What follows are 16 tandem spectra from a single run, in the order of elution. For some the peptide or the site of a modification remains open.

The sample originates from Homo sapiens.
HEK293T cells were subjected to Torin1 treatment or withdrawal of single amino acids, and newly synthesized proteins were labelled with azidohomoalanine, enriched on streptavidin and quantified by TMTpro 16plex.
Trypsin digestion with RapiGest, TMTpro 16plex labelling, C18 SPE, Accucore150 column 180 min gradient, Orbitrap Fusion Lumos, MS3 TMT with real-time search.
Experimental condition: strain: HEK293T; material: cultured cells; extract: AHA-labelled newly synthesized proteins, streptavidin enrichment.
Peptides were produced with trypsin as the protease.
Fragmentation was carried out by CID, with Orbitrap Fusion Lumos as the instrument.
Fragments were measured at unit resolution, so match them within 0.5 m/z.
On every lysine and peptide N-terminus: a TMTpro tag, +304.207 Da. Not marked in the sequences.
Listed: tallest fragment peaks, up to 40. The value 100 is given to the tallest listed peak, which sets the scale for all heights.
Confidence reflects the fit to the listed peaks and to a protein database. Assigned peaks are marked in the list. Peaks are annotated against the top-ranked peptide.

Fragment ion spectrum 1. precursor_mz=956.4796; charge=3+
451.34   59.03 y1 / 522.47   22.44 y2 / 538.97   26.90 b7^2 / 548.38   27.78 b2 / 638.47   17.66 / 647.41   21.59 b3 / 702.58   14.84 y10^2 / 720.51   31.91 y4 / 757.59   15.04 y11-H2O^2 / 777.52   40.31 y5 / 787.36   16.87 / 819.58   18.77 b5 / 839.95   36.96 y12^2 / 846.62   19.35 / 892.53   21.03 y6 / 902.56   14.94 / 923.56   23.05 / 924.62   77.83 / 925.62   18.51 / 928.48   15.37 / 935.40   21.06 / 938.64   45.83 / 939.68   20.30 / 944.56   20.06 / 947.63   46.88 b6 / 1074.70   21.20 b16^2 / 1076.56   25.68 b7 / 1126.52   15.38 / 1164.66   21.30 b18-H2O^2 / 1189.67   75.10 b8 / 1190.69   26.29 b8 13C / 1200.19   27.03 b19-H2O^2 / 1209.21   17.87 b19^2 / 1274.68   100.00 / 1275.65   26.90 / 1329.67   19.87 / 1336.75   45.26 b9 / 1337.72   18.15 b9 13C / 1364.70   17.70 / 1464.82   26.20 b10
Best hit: DQVTAQEIFQDNH(+15.99)EDGPTAK (likely, 70%)
Measured neutral mass: 2866.417 Da

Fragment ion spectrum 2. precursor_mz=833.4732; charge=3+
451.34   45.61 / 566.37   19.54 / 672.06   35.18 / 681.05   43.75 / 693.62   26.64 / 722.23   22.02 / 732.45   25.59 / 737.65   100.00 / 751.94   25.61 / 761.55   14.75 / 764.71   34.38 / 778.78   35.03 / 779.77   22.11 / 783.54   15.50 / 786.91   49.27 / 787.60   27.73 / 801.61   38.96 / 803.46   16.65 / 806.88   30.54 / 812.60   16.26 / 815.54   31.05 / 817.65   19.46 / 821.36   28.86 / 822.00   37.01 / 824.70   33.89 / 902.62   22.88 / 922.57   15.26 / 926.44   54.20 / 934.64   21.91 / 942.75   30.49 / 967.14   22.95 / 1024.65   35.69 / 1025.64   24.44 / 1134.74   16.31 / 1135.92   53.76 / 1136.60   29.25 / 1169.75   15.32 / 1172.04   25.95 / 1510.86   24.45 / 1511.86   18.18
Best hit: unknown
Measured neutral mass: 2497.398 Da

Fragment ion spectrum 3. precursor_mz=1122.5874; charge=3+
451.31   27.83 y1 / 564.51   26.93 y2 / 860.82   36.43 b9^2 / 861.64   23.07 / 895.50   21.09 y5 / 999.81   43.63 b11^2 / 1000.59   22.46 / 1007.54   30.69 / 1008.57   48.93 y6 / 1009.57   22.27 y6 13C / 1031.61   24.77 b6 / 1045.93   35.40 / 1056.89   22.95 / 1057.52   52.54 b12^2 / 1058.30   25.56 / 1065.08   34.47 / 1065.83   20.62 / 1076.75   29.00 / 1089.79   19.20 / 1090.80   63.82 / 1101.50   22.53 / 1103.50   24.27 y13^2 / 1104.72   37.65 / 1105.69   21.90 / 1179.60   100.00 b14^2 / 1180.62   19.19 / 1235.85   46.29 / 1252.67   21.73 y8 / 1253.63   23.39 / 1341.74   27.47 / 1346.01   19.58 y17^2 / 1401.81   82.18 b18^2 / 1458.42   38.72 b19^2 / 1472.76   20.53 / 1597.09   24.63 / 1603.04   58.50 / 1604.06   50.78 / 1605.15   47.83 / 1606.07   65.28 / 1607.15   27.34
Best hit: QLENLEQ(+0.98)QKYDDEDISEDIK (likely, 70%); alternatively QLENLEQQ(+0.98)KYDDEDISEDIK (long shot, 15%); alternatively QLEN(+0.98)LEQQKYDDEDISEDIK (long shot, 10%)
Positional isomers that this scan does not fully resolve.
Measured neutral mass: 3364.740 Da

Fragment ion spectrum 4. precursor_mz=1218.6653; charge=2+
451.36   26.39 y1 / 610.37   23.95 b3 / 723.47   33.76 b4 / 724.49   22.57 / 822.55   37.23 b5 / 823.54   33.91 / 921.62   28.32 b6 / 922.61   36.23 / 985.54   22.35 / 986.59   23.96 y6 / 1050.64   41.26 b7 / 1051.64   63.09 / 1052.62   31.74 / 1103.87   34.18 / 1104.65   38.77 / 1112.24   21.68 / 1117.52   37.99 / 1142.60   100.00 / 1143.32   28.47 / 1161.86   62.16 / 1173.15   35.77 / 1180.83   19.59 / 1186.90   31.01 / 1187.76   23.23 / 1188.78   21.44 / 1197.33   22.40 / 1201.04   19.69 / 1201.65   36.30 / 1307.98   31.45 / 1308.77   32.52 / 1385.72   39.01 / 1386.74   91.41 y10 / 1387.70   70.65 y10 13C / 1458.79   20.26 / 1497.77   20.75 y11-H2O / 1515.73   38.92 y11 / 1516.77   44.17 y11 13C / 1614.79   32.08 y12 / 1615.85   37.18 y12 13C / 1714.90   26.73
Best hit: YAALVVEPTSDGN(+0.98)YVTK (toss-up, 60%)
Measured neutral mass: 2435.316 Da

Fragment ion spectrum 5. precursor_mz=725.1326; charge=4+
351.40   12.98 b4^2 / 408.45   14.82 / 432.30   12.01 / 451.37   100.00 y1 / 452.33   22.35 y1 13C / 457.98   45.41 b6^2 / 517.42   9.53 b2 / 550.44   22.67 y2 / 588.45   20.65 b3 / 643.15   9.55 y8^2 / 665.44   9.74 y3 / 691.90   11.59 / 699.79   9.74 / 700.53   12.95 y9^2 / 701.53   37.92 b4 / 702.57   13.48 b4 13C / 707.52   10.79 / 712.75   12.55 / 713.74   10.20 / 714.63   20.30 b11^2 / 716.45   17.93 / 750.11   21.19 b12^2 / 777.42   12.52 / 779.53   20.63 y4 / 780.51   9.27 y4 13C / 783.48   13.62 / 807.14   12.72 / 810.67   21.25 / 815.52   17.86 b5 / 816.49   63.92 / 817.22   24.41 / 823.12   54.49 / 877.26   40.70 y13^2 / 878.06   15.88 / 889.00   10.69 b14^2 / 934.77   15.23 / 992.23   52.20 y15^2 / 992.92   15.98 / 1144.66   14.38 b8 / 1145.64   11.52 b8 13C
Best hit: VIAINVDDPDAAN(+0.98)YNDINDVK (long shot, 35%); alternatively VIAINVDDPDAANYNDINDVK as its M+1 isotope (long shot, 20%); alternatively VIAINVDDPDAANYN(+0.98)DINDVK (long shot, 15%); alternatively VIAIN(+0.98)VDDPDAANYNDINDVK (long shot, 10%)
Measured neutral mass: 2896.501 Da

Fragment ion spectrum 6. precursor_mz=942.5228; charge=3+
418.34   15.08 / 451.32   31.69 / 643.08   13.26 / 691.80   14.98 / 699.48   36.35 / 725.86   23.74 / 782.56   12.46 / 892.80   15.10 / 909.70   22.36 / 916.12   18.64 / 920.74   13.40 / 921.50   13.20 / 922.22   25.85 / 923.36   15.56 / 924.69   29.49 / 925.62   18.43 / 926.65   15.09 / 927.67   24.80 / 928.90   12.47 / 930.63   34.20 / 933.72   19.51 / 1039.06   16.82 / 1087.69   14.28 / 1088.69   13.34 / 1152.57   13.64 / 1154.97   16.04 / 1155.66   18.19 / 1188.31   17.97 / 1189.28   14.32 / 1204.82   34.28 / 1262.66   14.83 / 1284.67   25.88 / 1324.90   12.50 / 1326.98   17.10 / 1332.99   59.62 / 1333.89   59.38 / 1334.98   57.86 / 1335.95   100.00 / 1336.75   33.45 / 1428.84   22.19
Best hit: unknown
Measured neutral mass: 2824.547 Da

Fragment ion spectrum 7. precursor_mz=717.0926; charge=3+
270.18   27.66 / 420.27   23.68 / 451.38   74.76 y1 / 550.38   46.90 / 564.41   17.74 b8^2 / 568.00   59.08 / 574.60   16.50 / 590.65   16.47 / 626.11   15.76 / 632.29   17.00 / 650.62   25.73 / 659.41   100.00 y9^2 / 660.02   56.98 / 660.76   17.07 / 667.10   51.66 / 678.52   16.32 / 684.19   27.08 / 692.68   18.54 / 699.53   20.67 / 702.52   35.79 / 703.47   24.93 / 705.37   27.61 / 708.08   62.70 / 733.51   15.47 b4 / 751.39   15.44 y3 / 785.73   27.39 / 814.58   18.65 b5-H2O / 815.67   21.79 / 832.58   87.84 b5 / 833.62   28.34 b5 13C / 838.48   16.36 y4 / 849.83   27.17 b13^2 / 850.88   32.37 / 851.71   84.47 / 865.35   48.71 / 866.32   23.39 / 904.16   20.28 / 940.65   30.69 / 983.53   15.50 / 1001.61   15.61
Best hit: LLDSVPPTAISH(+15.99)FK (toss-up, 40%)
Measured neutral mass: 2148.256 Da

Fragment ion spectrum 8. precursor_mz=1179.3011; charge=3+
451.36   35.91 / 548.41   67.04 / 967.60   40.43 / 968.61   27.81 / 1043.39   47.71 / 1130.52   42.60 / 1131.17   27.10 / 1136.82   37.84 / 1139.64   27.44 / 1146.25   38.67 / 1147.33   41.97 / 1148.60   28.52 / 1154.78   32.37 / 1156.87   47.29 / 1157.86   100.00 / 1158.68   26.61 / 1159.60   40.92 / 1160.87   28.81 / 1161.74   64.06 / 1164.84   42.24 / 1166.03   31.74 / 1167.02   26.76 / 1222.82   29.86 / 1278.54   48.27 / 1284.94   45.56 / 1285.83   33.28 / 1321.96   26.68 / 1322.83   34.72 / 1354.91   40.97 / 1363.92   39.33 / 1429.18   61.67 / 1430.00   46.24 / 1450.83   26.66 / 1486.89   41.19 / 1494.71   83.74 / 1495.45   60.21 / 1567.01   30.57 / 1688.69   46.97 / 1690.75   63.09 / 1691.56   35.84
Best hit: no peptide assigned
Measured neutral mass: 3534.881 Da

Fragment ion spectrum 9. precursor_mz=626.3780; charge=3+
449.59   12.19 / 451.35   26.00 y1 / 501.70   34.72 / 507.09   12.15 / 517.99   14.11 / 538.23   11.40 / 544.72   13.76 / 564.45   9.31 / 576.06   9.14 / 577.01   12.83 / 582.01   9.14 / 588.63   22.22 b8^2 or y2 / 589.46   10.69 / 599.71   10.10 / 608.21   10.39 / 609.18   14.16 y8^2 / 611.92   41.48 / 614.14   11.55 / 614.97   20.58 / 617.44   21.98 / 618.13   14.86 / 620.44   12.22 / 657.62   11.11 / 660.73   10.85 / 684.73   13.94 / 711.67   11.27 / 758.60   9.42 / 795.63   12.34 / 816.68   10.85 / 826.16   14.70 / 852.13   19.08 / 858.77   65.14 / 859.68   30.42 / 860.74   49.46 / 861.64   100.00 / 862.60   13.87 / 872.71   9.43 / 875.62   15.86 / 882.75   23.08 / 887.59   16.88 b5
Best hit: LIEVQSNSLHK as its M+1 isotope (long shot, 20%); alternatively STAPPAPRMGRK (long shot, 10%); alternatively LLEVYDQLFK as its M+1 isotope (long shot, 5%)
The evidence is split between these peptides.
Measured neutral mass: 1876.112 Da (M+1 peak)

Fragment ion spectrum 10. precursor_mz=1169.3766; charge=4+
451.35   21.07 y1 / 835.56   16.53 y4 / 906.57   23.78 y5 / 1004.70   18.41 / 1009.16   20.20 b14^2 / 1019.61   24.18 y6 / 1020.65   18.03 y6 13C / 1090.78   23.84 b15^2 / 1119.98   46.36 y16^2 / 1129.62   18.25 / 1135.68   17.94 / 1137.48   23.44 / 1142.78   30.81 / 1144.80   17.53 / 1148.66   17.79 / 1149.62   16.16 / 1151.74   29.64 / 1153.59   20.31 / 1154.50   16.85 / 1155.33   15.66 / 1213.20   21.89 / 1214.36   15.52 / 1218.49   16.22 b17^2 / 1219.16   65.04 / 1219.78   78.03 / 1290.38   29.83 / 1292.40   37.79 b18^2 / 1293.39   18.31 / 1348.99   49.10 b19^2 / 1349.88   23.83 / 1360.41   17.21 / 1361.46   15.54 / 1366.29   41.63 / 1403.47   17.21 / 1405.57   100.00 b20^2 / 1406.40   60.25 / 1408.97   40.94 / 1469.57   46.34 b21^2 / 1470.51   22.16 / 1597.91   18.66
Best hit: QQELTALYQMQHLQYQQFLIQQQYAQVLAQQQK as its M+1 isotope (long shot, 35%); alternatively QQELTALYQMQHLQYQQ(+0.98)FLIQQQYAQVLAQQQK (long shot, 10%); alternatively QQELTALYQMQHLQYQ(+0.98)QFLIQQQYAQVLAQQQK (long shot, 10%)
Measured neutral mass: 4673.477 Da (M+1 peak)

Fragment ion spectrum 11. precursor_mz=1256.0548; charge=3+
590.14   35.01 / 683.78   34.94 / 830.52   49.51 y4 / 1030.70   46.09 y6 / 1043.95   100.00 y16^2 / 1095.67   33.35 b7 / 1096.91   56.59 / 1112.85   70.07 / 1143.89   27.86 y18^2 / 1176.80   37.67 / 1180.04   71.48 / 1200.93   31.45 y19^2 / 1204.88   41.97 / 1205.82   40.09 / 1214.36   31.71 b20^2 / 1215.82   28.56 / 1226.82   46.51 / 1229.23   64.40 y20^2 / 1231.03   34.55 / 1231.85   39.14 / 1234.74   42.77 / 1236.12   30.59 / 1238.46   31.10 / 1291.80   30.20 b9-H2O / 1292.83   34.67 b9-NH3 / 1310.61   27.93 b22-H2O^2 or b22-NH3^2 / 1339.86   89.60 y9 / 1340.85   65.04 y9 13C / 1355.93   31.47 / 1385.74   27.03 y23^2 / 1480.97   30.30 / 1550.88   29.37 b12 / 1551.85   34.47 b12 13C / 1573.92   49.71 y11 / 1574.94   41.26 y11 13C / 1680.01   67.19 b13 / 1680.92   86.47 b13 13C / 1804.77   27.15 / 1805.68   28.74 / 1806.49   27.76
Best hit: QLHEAIVTLGLAEPSTN(+0.98)ISFPLVTVHLEK (long shot, 35%); alternatively QLHEAIVTLGLAEPSTNISFPLVTVHLEK as its M+1 isotope (long shot, 30%)
Deamidation and a 13C precursor both add about 1 Da.
Measured neutral mass: 3765.143 Da

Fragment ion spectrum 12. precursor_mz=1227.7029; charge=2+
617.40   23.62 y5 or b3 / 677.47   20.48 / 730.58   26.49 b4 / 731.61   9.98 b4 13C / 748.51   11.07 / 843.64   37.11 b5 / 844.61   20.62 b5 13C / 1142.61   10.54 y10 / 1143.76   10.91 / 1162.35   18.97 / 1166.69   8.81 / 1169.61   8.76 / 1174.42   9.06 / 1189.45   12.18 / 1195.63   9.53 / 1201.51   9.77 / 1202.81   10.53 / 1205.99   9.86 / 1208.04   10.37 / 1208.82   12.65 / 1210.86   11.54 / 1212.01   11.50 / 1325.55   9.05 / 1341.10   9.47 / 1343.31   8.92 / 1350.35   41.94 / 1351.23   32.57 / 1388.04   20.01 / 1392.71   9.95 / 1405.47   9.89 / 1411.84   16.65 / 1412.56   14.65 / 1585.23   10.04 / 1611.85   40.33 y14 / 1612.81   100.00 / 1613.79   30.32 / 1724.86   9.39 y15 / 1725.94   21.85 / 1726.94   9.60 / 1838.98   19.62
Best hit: IAQLLPQEDLEALVMPTLR (toss-up, 60%)
Measured neutral mass: 2453.391 Da

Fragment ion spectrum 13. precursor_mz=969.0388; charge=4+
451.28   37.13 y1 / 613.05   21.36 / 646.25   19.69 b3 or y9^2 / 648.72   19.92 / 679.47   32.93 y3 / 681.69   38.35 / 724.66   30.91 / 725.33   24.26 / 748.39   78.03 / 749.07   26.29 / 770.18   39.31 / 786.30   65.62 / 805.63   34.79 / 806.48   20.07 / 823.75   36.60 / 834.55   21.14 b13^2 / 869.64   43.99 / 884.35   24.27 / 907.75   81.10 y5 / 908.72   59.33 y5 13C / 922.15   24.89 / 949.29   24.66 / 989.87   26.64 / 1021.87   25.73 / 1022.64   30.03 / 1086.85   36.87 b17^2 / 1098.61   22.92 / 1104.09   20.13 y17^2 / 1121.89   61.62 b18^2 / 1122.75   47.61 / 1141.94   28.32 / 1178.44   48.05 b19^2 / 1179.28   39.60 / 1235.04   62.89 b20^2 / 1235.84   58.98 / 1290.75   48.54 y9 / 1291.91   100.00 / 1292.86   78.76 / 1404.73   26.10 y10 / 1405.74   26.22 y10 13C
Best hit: LN(+0.98)LIHSEISNLAGFEVEAIINPTNADIDLK (long shot, 35%); alternatively LNLIHSEISN(+0.98)LAGFEVEAIINPTNADIDLK (long shot, 25%); alternatively LNLIHSEISNLAGFEVEAIINPTNADIDLK as its M+1 isotope (long shot, 15%)
Measured neutral mass: 3872.126 Da

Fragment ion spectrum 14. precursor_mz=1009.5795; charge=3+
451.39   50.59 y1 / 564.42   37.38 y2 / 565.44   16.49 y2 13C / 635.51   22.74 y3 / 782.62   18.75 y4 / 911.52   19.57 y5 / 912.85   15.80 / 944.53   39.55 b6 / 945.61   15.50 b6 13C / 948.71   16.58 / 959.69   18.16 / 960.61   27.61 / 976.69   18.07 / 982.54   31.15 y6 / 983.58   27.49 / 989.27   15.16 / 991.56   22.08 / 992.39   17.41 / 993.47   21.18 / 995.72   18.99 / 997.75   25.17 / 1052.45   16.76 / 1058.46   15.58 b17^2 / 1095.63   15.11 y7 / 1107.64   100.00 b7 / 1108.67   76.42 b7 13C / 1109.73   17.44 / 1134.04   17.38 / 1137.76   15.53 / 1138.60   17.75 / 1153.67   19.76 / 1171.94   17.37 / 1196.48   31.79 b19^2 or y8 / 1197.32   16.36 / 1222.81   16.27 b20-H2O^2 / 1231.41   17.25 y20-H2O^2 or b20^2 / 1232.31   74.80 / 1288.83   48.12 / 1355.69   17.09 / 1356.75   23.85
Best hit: QNVQGLYPQSPLLSTIAEFALK as its M+1 isotope (long shot, 30%); alternatively QNVQGLYPQ(+0.98)SPLLSTIAEFALK (long shot, 30%); alternatively Q(+0.98)NVQGLYPQSPLLSTIAEFALK (long shot, 10%); alternatively QN(+0.98)VQGLYPQSPLLSTIAEFALK (long shot, 5%)
Measured neutral mass: 3025.717 Da (M+1 peak)

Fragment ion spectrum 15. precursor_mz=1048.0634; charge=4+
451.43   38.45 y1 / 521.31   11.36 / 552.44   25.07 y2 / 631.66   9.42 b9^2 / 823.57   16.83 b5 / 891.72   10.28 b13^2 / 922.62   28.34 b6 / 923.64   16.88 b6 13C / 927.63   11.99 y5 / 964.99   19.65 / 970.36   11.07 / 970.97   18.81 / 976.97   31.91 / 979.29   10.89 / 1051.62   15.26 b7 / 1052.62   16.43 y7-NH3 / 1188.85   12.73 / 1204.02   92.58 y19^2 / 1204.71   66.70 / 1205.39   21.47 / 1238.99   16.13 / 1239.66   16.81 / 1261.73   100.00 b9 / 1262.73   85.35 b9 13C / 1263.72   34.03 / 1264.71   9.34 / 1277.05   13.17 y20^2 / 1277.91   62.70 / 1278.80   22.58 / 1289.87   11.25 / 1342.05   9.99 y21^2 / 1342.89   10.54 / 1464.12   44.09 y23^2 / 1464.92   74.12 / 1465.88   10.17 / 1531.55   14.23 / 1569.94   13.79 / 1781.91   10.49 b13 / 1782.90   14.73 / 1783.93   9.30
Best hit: ANYGLVEPIPFEFPPTSVQWTPETLAAFDLTK as its M+2 isotope (likely, 80%); alternatively ANYGLVEPIPFEFPPTSVQ(+0.98)WTPETLAAFDLTK as its M+1 isotope (long shot, 5%)
Deamidation and a 13C precursor both add about 1 Da.
Measured neutral mass: 4188.224 Da (M+2 peak)

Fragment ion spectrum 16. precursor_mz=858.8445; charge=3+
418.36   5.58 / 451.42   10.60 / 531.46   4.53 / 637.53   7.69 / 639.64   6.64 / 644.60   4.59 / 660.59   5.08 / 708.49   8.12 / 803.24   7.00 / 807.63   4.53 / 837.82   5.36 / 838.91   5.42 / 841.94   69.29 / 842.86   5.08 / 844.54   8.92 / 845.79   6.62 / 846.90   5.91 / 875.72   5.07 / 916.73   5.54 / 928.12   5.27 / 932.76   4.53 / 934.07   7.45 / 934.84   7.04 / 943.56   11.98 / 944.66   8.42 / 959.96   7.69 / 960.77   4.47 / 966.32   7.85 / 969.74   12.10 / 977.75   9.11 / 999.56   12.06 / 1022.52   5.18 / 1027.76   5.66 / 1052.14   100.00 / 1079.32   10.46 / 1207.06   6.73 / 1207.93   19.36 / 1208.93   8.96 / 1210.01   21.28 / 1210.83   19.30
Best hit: unassigned
Measured neutral mass: 2573.512 Da